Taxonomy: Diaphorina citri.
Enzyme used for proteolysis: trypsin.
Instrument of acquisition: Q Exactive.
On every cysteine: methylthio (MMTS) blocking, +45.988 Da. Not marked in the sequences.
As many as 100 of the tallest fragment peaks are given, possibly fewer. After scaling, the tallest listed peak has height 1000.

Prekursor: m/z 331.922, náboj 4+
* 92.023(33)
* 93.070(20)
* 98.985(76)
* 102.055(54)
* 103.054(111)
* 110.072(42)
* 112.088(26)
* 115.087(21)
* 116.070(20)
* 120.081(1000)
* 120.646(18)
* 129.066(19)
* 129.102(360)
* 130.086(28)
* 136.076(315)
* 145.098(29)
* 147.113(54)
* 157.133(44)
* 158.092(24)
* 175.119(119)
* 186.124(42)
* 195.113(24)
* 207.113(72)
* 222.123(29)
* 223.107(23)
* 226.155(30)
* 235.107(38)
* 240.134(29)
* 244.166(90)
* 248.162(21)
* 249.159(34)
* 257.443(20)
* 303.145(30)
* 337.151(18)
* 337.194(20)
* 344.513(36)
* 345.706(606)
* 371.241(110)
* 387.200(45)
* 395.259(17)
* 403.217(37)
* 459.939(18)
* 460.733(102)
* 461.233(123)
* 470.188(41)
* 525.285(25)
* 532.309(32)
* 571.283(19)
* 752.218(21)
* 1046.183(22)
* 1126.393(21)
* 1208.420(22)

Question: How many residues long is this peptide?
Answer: Number of residues: 10.

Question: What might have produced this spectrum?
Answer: FEKDDYRPVR
Chance of being right: 99%
Not ruled out: -

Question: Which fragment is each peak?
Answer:
  120.08 Imm-F
  345.71 y5²⁺
  136.08 Imm-Y
  175.12 y1
  371.24 y3
  460.73 y7²⁺
  102.06 Imm-E
  387.20 b3-H2O
  186.12 y3²⁺
  403.22 y6²⁺
  112.09 Imm-R-NH3
  158.09 y1-NH3
  337.19 y5-NH3²⁺

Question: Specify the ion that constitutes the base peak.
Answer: What appears at m/z 120.081 is Imm-F, namely the immonium ion of phenylalanine.